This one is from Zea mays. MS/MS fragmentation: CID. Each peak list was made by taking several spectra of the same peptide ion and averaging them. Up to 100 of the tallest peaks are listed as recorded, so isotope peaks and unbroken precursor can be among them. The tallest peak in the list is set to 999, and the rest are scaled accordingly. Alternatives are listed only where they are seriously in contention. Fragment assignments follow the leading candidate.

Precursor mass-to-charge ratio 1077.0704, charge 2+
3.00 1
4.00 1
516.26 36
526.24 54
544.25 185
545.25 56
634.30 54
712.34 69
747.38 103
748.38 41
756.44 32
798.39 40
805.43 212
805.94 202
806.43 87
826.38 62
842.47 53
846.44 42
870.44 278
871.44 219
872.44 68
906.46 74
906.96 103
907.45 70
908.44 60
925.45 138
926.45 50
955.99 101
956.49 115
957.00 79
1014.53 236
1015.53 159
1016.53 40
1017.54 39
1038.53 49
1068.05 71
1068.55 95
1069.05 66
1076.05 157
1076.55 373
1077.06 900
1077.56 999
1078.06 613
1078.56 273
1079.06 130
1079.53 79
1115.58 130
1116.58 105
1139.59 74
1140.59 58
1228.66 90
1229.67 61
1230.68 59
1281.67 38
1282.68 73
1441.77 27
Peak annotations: 634.30 [y6], 747.38 [y7 +L], 846.44 [y8 +V], 1014.53 [y10 +PA], 1115.58 [y11 +T], 1228.66 [y12 +L], 1441.77 [y14 +NV], 805.43 [y16^2 +PA], 906.46 [y18^2 +N[Deamidated]S], 955.99 [y19^2 +V], 544.25 [b5], 712.34 [b7 +PA], 826.38 [b8 +N], 925.45 [b9 +V], 1038.53 [b10 +L], 1139.59 [b11 +T], 526.24 [b5-18], 516.26 [a5], 798.39 [a8], 1068.05 [p-18^2], 1077.06 [p^2], 545.25 [b5+i], 748.38 [y7+i], 805.94 [y16^2+i], 806.43 [y16^2+2i], 906.96 [y18^2+i], 907.45 [y18^2+2i], 926.45 [b9+i], 956.49 [y19^2+i], 957.00 [y19^2+2i], 1015.53 [y10+i], 1016.53 [y10+2i], 1017.54 [y10+3i], 1068.55 [p-18^2+i], 1069.05 [p-18^2+2i], 1077.56 [p^2+i], 1078.06 [p^2+2i], 1078.56 [p^2+3i], 1116.58 [y11+i], 1140.59 [b11+i], 1229.67 [y12+i], 1230.68 [y12+2i]
Candidates, best first:
- ELVN[Deamidated]SPANVLTPAVLAEEASK, near certain
Theoretical neutral mass: 2152.1263 Da; Matched intensity: 80%; Bond coverage: 11 of 20; Residues whose order the peaks leave open: E1-L2, N4-S5, P6-A7, P12-A13, A16-K21